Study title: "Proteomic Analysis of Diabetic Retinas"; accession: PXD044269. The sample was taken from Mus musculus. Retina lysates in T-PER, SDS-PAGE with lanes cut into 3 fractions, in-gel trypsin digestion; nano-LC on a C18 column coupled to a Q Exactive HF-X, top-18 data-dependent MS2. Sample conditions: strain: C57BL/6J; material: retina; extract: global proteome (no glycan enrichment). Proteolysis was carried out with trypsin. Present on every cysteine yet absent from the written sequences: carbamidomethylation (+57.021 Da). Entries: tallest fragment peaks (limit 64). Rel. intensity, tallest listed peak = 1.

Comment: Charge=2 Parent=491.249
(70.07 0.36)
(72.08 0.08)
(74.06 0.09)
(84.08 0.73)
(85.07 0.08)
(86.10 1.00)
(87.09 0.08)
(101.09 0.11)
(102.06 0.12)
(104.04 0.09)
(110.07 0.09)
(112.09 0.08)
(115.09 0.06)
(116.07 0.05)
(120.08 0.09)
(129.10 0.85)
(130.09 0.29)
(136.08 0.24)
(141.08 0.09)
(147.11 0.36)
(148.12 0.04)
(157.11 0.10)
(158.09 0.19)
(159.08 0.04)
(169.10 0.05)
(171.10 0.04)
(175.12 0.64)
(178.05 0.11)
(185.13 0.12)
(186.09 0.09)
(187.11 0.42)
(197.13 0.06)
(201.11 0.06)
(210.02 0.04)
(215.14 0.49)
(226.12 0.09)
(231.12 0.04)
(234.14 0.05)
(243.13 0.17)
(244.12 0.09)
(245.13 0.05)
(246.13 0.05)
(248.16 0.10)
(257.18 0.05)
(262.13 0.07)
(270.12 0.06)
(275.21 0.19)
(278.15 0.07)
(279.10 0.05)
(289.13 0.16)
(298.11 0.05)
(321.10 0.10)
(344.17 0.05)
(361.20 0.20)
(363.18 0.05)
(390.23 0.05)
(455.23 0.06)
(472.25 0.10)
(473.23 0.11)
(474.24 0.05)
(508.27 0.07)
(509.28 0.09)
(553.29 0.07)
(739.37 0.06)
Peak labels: 147.11 y(1) +K; 275.21 y(2) +K; 390.23 y(3) +D; 553.29 y(4) +Y; 739.37 y(6) +AD; 243.13 b(2) +LE; 129.10 y(1)-18; 215.14 a(2); 86.10 imm L/I; 102.06 imm E; 136.08 imm Y; 148.12 y(1) isotope
First choice: LEADYDKK
Match probability: 99%
Other contenders: none in contention
Elemental formula: C43H68N10O16 | Monoisotopic mass: 980.4815 Da | Share of listed intensity explained: 37% | Cleavages seen: 5 of 7 | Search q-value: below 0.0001 | From protein: Regulator of nonsense transcripts 1 (Upf1, Q9EPU0) | Order not shown by the fragments: L1-E2, A3-D4